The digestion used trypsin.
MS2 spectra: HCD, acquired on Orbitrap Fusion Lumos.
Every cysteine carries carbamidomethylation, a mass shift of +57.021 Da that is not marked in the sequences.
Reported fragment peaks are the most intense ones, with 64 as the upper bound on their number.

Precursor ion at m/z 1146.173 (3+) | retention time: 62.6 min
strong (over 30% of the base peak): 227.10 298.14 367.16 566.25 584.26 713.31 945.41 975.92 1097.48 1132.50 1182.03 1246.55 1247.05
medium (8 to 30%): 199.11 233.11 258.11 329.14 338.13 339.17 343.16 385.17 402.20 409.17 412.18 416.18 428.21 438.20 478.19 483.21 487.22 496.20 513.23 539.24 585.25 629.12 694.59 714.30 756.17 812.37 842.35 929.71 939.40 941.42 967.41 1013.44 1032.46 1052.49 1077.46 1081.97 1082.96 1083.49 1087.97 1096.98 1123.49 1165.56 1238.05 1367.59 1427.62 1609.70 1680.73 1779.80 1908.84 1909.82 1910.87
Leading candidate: TPEGQAPEEIIM[Oxidation]DQHEEIEAVEPEASAEQVD, strong
Mods: oxidation on M12 | Elemental formula: C143H222N36O60S | Theoretical neutral mass: 3435.5148 Da | Explained intensity: 66% | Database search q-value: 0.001
Assignments: 199.11 (b2), 227.10 (internal PE), 233.11 (y2), 258.11 (internal EQ), 298.14 (internal APE), 329.14 (internal AEQ), 343.16 (y3-H2O), 367.16 (b4-H2O), 385.17 (b4), 412.18 (internal PEGQ), 416.18 (internal SAEQ), 428.21 (internal AEQV), 483.21 (internal PEGQA), 496.20 (b5-NH3), 513.23 (b5), 566.25 (b6-H2O), 584.26 (b6), 939.40 (b9), 941.42 (y17^2+), 945.41 (y9), 967.41 (b17-NH3^2+), 975.92 (b17^2+), 1032.46 (b18^2+), 1052.49 (b10), 1087.97 (b19-H2O^2+), 1096.98 (b19^2+), 1097.48 (b19^2+ iso1), 1123.49 (b20-H2O^2+), 1132.50 (b20^2+), 1165.56 (b11), 1182.03 (b21^2+), 1246.55 (b22^2+), 1247.05 (b22^2+ iso1), 1427.62 (b13)